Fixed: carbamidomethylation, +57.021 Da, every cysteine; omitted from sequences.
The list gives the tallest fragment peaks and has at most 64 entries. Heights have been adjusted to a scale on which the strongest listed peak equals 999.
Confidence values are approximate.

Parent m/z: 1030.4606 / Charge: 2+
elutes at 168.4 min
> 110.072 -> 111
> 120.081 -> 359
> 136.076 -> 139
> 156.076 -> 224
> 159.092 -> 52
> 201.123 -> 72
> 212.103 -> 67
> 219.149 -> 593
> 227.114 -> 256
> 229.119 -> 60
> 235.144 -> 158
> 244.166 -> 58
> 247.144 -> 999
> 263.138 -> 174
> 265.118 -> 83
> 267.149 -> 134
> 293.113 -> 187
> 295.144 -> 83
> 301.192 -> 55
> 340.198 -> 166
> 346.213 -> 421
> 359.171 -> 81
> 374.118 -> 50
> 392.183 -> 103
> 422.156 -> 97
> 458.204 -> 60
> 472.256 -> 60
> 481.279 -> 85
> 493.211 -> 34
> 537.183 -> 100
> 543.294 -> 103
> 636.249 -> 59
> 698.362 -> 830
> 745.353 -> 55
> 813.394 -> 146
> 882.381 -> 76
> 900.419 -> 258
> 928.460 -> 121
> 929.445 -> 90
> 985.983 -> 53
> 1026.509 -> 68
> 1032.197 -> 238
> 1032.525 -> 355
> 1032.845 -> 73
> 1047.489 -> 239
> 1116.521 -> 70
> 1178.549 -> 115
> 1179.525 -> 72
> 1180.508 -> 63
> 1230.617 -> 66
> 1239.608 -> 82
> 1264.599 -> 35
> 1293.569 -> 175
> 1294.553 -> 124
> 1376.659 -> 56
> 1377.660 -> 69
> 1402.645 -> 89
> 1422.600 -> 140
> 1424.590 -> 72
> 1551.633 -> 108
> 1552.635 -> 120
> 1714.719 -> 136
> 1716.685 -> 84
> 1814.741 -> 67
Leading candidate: FVVYEEDMFSDPNFLAH (prob. 0.99)
Mods: none
Molecular formula: C96H130N20O29S
Calculated monoisotopic mass: 2058.9033 Da
Cleavages seen: 13 of 16
Species: Homo sapiens
Neutral mass: 2058.907 Da
Residues whose order the peaks leave open: F1-V2, P12-F14
Peak assignments:
b2	247.144
y6	698.362
a2	219.149
b3	346.213
immonium F	120.081
y8	900.419
y2	227.114
y9	1047.489
y1	156.076
internal-YE	293.113
y11	1293.569
internal-VY	263.138
y3	340.198
internal-VY-CO	235.144
y7	813.394
y12	1422.600
immonium Y	136.076
y14	1714.719
y13 isotope	1552.635
immonium H	110.072
y13	1551.633
internal-VYE	392.183
internal-PNFLA	543.294
internal-YEED	537.183
internal-YEE	422.156
internal-YE-CO	265.118
internal-PNF	359.171
b7	882.381
internal-PN	212.103
internal-PNFL	472.256
internal-EED	374.118

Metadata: organism=Homo sapiens. Sample details: material: formalin-fixed paraffin-embedded tumor tissue; clinical group: diffuse large B-cell lymphoma; mixed: patient tumor and super-SILAC cell line standard; extract: tryptic peptides, strong anion exchange fractionation. These are HCD spectra.